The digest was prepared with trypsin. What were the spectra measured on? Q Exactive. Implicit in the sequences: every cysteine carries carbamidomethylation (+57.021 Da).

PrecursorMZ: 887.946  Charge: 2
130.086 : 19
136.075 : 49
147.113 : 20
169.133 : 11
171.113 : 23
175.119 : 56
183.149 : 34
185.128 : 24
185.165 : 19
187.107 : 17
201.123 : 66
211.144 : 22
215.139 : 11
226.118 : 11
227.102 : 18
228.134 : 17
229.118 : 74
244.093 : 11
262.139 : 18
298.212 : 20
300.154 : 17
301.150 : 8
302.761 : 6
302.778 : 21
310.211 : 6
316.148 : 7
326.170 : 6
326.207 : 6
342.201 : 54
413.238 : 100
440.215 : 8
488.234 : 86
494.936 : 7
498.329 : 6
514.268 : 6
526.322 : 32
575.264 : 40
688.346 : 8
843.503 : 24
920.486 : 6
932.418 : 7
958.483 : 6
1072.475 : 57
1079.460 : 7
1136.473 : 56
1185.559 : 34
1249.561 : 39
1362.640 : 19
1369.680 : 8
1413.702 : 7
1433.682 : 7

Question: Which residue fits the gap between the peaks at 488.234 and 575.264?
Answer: The spacing of 87.030 matches serine (S), whose residue mass is 87.032.

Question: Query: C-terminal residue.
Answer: K (lysine).

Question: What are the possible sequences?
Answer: DIIALLGM[Oxidation]DELSPEDK [firm]

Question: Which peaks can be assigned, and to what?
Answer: 147.113 -> y1, 262.139 -> y2, 488.234 -> y4, 575.264 -> y5, 688.346 -> y6, 932.418 -> y8, 1079.460 -> y9, 1136.473 -> y10, 1249.561 -> y11, 1362.640 -> y12, 1433.682 -> y13, 229.118 -> b2, 342.201 -> b3, 413.238 -> b4, 526.322 -> b5, 958.483 -> b9, 130.086 -> y1-NH3, 1072.475 -> y10-CH4SO, 1185.559 -> y11-CH4SO, 1369.680 -> y13-CH4SO, 201.123 -> a2, 498.329 -> a5, 171.113 -> int. LG, 185.128 -> int. IA, 227.102 -> int. PE, 298.212 -> int. IIA

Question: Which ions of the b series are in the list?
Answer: b2, b3, b4, b5 and b9.

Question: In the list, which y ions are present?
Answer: y1, y2, y4, y5, y6, y8, y9, y10, y11, y12 and y13.

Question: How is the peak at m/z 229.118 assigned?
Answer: Assignment for m/z 229.118: b2, i.e. the first 2 residues (DI), charge 1+.

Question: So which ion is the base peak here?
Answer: The m/z 413.238 peak is b4, meaning the first 4 residues (DIIA), charge 1+.